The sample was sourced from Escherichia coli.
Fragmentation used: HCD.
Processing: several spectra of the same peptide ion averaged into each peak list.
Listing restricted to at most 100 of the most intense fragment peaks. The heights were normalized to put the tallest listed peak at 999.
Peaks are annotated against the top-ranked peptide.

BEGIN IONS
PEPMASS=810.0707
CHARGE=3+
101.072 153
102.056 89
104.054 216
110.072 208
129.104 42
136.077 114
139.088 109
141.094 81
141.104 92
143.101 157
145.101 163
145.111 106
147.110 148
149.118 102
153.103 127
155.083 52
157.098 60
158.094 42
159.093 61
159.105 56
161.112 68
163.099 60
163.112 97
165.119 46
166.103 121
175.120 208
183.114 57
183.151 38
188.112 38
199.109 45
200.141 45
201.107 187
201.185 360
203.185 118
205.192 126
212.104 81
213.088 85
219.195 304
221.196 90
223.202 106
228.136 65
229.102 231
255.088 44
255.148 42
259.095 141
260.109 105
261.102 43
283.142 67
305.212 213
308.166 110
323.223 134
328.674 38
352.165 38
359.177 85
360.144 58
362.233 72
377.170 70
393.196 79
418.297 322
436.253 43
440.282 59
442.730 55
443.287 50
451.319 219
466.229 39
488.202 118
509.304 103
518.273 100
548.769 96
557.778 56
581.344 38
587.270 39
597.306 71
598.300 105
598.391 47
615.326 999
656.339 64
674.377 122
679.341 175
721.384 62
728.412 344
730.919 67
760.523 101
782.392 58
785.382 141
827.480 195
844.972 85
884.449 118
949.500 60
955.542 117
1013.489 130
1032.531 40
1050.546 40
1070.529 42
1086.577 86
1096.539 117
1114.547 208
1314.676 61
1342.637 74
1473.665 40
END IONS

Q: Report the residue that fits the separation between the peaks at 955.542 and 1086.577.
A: Gap: 131.035 | Match: methionine (M) | Residue mass: 131.040

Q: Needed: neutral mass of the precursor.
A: From (m/z − 1.00728) × 3 we get 2427.190 Da.

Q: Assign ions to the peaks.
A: y1 +R (175.120); y6 (518.273); y7 +P (615.326); y7(2+) (308.166); y8 +I (728.412); y9 +V (827.480); y10 +Q (955.542); y11 +M (1086.577); y13 +PM (1314.676); b1 +[iTRAQ8plex]-G (362.233); b2 +F (509.304); b3 +M[Oxidation] (656.339); b4 +E (785.382); b5 +V (884.449); b6 +E (1013.489); b7 +T (1114.547); b9 +PM (1342.637); b10 +M (1473.665); y1-17 (158.094); y7-18 (597.306); y7-17 (598.300); b4-64 (721.384); b6-64 (949.500); b7-64 (1050.546); b7-18 (1096.539); int(PGG) (212.104); int(PGGA) (283.142); int(MQV) (359.177); int(PMM) (360.144); int(PMMQ) (488.202); int(PMMQV) (587.270); Imm-Q (101.072); Imm-E (102.056); Imm-M (104.054); intact tag (305.212)

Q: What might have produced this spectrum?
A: {"[iTRAQ8plex]-GFM[Oxidation]EVETPMMQVIPGGASAR": "near certain, 99%"}

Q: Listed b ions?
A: b1, b2, b3, b4, b5, b6, b7, b9 and b10.

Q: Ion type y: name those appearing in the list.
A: y1, y6, y7, y8, y9, y10, y11 and y13.